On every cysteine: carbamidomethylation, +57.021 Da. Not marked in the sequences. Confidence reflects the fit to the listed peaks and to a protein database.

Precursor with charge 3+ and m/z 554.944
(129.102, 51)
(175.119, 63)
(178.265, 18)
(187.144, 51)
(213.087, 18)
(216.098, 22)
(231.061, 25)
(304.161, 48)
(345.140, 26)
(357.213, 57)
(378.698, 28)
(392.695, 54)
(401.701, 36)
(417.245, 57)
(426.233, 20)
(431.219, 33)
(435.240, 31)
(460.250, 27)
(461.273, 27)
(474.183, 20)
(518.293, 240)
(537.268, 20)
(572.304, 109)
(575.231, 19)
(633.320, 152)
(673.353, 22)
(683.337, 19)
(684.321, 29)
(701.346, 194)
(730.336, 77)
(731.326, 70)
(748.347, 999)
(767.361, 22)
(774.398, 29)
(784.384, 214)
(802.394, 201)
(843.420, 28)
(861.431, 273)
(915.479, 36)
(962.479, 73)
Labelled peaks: y1 +R = 175.119; y2 +E = 304.161; y3 +I = 417.245; y4 +T = 518.293; y5 +D = 633.320; y6 +N(deam) = 748.347; y7 +L = 861.431; y7++ = 431.219; y8 +T = 962.479; b3 +KVE = 357.213; b5 +SQ = 572.304; b6 +E = 701.346; b7 +T = 802.394; b7++ = 401.701; b8 +L = 915.479; y6-H2O = 730.336; y6-NH3 = 731.326; y7-H2O = 843.420; b4-H2O = 426.233; b6-H2O = 683.337; b6-NH3 = 684.321; b7-H2O = 784.384; b7-H2O++ = 392.695; a6 = 673.353; a7 = 774.398; int. SQ = 216.098; int. N(deam)D = 231.061; int. ESQ = 345.140; int. ESQE = 474.183
Match: KVESQETLN(deam)DTIER
Chance of being right: 0.99
Chemical formula: C68H115N19O29; Source protein: Condensin complex subunit 1 (YCS4, Q06156)

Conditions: This sample is of Saccharomyces cerevisiae origin. The sample: material: recombinant full-length Sgo1 with condensin holo-complex; treatment: BS3 crosslinking; extract: gel band, GluC then trypsin digest. Digestion enzyme: trypsin. Acquisition was done on Orbitrap Fusion Lumos.